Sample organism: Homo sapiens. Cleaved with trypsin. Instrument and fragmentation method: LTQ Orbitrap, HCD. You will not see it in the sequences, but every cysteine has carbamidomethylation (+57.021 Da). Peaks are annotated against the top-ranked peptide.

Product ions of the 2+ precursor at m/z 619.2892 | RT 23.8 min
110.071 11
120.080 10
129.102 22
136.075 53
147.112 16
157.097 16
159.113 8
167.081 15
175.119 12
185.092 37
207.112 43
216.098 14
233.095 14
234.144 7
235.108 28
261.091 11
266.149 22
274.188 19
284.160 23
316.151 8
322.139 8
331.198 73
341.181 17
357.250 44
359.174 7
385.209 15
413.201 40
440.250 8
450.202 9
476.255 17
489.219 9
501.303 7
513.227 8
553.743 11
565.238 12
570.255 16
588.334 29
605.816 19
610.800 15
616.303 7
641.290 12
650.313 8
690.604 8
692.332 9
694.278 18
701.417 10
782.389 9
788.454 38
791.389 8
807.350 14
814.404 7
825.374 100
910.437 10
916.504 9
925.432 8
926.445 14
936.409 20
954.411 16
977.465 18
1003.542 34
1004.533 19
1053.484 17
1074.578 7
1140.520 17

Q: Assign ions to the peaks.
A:
513.23,y4
570.26,y5 +G
641.29,y6 +A
825.37,y8 +PS
954.41,y9 +E
1053.48,y10 +V
1140.52,y11 +S
185.09,b2 +PS
284.16,b3 +V
413.20,b4 +E
489.22,b10++
553.74,b11++ +E
807.35,y8-H2O
936.41,y9-H2O
167.08,b2-H2O
266.15,b3-H2O
650.31,b7-H2O
157.10,a2
385.21,a4
216.10,internal SAG
316.15,internal SVE
565.24,internal PSAGHD
110.07,immonium H

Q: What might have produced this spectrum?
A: {"PSVEPSAGHDEL": "very high"}

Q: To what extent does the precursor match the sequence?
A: The error is +1.3 ppm, given a calculated m/z of 619.2884.

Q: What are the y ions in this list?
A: y4, y5, y6, y8, y9, y10 and y11.

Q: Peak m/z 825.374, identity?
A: Assignment for m/z 825.374: y8, i.e. the last 8 residues (PSAGHDEL), charge 1+.